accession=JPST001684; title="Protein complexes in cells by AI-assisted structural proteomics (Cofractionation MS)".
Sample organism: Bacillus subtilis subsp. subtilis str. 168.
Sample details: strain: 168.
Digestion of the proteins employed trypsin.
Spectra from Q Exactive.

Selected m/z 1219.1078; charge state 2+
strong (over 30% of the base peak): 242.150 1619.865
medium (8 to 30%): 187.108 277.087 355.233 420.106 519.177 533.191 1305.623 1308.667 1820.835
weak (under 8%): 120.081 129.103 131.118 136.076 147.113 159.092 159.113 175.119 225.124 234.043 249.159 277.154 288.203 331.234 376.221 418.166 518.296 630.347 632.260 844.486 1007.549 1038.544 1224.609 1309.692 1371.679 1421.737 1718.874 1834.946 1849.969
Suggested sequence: IQIYVGNYDFWYESSQLALK [90%]
Elemental formula: C116H165N25O33
Monoisotopic mass: 2436.2002 Da
Explained intensity: 38%
Source protein: Uncharacterized ABC transporter ATP-binding protein YkpA (ykpA, O31716)
Location: 230-249
Species: Bacillus subtilis
Observed mass: 2436.201 Da
Fragment matches: y1 +K (147.11), y3 +AL (331.23), y9 (1038.54), y10 +W (1224.61), y11 +F (1371.68), y15 (1820.84), b2 +IQ (242.15), b3 +I (355.23), b4 +Y (518.30), y1-H2O (129.10), b2-NH3 (225.12), int IYV (376.22), Imm-F (120.08), Imm-Y (136.08), Imm-W (159.09)